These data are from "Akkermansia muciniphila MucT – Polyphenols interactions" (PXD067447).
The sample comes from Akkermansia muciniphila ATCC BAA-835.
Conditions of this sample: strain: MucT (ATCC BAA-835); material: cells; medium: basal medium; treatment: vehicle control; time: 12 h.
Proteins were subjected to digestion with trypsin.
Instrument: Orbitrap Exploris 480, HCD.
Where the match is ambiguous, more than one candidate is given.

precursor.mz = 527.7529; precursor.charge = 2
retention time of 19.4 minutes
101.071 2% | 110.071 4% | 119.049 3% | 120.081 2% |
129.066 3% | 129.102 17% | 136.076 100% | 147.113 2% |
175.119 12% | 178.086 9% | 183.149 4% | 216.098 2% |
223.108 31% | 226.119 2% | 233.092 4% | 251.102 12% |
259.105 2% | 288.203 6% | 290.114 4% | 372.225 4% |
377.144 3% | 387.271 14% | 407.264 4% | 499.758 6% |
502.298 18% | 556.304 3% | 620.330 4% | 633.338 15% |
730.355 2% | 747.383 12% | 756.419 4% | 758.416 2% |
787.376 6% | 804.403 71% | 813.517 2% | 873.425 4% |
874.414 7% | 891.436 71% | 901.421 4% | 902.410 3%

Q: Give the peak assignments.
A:
175.119  y1
288.203  y2
387.271  y3
502.298  y4
633.338  y5
747.383  y6
804.403  y7
891.436  y8
251.102  b2
730.355  y6-NH3
787.376  y7-NH3
873.425  y8-H2O
874.414  y8-NH3
233.092  b2-H2O
290.114  b3-H2O
223.108  a2
259.105  internal SGN
136.076  immonium Y

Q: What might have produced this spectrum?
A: YSGNMDVIR
Certainty: 0.99
Could also be: none found

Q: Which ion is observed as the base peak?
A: What appears at m/z 136.076 is immonium Y, namely the immonium ion of tyrosine.